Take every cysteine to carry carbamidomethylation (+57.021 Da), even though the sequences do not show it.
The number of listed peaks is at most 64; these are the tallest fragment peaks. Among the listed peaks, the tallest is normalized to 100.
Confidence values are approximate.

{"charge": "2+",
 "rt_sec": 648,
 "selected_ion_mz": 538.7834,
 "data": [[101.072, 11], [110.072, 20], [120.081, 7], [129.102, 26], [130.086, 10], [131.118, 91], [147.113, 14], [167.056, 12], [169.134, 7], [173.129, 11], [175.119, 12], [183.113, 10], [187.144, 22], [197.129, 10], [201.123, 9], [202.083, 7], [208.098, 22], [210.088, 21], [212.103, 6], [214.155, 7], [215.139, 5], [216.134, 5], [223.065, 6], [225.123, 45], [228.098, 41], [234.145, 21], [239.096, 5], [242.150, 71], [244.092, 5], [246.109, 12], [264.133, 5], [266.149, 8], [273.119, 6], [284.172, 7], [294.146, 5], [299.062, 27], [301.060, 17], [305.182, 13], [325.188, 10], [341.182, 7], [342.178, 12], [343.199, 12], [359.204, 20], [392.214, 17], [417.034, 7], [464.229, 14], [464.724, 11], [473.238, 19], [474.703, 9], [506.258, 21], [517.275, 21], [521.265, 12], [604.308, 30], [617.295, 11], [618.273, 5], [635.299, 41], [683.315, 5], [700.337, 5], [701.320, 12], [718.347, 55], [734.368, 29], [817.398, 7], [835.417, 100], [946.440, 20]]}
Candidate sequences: {"LQTVENSASK": "99%"}
Elemental formula: C44H77N13O18 | Theoretical neutral mass: 1075.5510 Da | Precursor error: +1.2 ppm | Backbone bonds with an ion: 8 of 9 | Protein match: Olfactomedin-4 (LOC106573648, A0A1S3MMF4) | Location: 42-51 | Residues whose order the peaks leave open: L1-Q2
Fragment assignments:
* 101.07 = imm. Q
* 129.10 = y1-H2O
* 130.09 = y1-NH3
* 147.11 = y1
* 173.13 = internal TV-CO
* 183.11 = internal TV-H2O
* 201.12 = internal TV
* 202.08 = internal NS
* 214.16 = a2
* 216.13 = y2-H2O
* 225.12 = b2-NH3
* 228.10 = internal SAS-H2O
* 234.15 = y2
* 242.15 = b2
* 244.09 = internal EN
* 246.11 = internal SAS
* 273.12 = internal NSA
* 305.18 = y3
* 325.19 = b3-H2O
* 343.20 = b3
* 392.21 = y4
* 473.24 = y9-H2O(2+)
* 506.26 = y5
* 617.30 = y6-H2O
* 618.27 = y6-NH3
* 635.30 = y6
* 734.37 = y7
* 817.40 = y8-H2O
* 835.42 = y8
* 946.44 = y9-NH3

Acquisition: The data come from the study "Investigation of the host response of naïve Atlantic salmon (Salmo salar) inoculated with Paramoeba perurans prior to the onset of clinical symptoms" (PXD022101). Sample source (organism): Salmo salar. Serum diluted in Tris/SDS buffer, reduced with DTT, FASP clean-up, iodoacetamide alkylation, trypsin digestion, C18 StageTip desalting; 60 min C18 nanoLC gradient, Q Exactive data-dependent top-12 HCD, label-free. Recorded for this sample: material: blood serum. Digestion enzyme: trypsin. Acquisition: HCD on Q Exactive.